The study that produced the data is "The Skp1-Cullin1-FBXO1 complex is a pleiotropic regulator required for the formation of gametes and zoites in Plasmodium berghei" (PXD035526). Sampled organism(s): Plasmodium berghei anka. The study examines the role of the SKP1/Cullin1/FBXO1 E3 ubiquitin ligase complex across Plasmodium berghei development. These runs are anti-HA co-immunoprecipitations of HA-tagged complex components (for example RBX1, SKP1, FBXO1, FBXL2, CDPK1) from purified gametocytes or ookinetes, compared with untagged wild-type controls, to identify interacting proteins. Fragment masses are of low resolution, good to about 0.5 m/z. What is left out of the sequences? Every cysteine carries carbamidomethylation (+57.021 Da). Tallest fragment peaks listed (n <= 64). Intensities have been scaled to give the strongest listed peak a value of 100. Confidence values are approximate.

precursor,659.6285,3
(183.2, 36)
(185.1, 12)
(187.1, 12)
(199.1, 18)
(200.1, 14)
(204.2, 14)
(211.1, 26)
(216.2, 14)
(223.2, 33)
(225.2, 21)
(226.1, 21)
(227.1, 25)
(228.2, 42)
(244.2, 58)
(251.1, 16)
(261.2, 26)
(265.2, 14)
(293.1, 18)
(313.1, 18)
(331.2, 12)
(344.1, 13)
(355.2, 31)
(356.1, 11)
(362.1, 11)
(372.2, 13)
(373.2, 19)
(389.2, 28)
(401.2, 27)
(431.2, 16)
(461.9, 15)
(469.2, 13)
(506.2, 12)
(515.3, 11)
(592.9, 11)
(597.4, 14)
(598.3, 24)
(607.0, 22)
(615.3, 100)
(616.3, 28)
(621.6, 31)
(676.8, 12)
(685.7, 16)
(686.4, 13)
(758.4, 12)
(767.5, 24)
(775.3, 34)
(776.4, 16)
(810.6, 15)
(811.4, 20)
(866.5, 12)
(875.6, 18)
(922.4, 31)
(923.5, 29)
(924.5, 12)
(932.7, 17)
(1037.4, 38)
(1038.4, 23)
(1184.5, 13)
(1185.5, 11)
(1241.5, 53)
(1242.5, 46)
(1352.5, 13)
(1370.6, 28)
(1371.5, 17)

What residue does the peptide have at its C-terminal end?
Lysine, symbol K.

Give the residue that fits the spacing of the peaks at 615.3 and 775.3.
With a residue mass of 160.0, cysteine (C) with carbamidomethylation matches the gap of 160.0.

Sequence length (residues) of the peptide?
Residues: 16.

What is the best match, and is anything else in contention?
- INESYEGFDFCPEKNK (0.99)

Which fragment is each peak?
| m/z | ion |
|---|---|
| 261.2 | y2 +NK |
| 389.2 | y3 +K |
| 615.3 | y5 +PE |
| 775.3 | y6 +C |
| 922.4 | y7 +F |
| 1037.4 | y8 +D |
| 1184.5 | y9 +F |
| 1241.5 | y10 +G |
| 621.6 | y10 2+ |
| 1370.6 | y11 +E |
| 685.7 | y11 2+ |
| 767.5 | y12 2+ +Y |
| 875.6 | y14 2+ +ES |
| 932.7 | y15 2+ +N |
| 228.2 | b2 +IN |
| 372.2 | y3-NH3 |
| 598.3 | y5-NH3 |
| 1352.5 | y11-H2O |
| 676.8 | y11-H2O 2+ |
| 211.1 | b2-NH3 |
| 461.9 | y7 2+ or b8-H2O 2+ |
| 592.9 | y9 2+ or b10-H2O 2+ |
| 758.4 | y6-NH3 or y12-H2O 2+ |
| 616.3 | y5 isotope |
| 776.4 | y6 isotope |
| 1038.4 | y8 isotope |
| 1185.5 | y9 isotope |
| 1242.5 | y10 isotope |
| 1371.5 | y11 isotope |

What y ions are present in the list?
y2, y3, y5, y6, y7, y8, y9, y10, y11, y12, y14 and y15.